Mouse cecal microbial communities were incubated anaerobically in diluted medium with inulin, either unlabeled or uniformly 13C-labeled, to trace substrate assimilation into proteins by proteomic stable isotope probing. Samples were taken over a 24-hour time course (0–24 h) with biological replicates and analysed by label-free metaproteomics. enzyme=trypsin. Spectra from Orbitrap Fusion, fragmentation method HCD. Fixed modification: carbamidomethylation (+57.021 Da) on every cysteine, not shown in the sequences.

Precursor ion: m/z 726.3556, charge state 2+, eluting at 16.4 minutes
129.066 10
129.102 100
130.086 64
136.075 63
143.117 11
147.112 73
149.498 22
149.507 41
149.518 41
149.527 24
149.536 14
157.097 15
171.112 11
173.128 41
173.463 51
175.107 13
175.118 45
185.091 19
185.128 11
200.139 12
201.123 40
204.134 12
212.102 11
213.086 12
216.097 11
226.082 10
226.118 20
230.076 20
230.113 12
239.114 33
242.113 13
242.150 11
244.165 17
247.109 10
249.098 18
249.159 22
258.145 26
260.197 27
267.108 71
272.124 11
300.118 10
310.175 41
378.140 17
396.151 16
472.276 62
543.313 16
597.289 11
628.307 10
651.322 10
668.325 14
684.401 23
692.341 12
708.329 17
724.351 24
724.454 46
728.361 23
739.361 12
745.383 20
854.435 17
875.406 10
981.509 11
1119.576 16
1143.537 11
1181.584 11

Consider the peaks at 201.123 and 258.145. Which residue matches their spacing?
Gap of 57.022 observed, consistent with residue mass 57.021 for glycine (G).

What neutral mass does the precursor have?
Using (m/z − 1.00728) × 2, the mass is 1450.697 Da.

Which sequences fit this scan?
SLGMDQKDETSIK (confidence 99%)

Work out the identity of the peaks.
129.102 is y1-H2O; 130.086 is y1-NH3; 147.112 is y1; 173.128 is a2; 201.123 is b2; 258.145 is b3; 260.197 is y2; 692.341 is y6

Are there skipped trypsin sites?
1, namely after K7.

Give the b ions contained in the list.
b2 and b3.